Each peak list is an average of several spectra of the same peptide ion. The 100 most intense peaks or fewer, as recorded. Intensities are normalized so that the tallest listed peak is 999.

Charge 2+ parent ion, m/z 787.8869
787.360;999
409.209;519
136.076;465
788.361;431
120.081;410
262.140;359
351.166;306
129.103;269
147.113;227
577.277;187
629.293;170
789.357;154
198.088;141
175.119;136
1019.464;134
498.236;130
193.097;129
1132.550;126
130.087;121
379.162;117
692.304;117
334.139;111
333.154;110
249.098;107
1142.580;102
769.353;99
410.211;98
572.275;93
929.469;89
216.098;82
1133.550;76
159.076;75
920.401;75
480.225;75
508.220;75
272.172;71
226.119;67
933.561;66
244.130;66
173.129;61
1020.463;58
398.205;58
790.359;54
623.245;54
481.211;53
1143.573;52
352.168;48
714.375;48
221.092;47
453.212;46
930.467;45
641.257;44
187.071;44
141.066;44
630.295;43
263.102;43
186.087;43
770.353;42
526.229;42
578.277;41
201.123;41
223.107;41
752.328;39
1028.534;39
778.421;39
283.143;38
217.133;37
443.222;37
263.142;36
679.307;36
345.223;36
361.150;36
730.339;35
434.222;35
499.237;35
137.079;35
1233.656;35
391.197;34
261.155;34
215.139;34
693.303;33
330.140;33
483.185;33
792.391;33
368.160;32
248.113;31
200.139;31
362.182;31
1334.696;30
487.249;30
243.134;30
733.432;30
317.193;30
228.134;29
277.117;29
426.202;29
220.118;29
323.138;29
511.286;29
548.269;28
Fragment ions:
* 175.119 = y1
* 198.088 = b3-18
* 216.098 = b3
* 317.193 = y3
* 330.140 = b4
* 426.202 = b5-17
* 443.222 = b5
* 577.277 = y5
* 578.277 = y5 iso1
* 692.304 = y6
* 693.303 = y6 iso1
* 920.401 = y8
* 1019.464 = y9
* 1020.463 = y9 iso1
* 1132.550 = y10
* 1133.550 = y10 iso1
Best candidate: GSANILVMPN[Deamidated]MEAAR
Match confidence: probable
Cleavages seen: 9 of 14
Protein match: NADP-dependent malic enzyme (maeB, P76558)

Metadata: Derived from Escherichia coli. Fragmentation = HCD.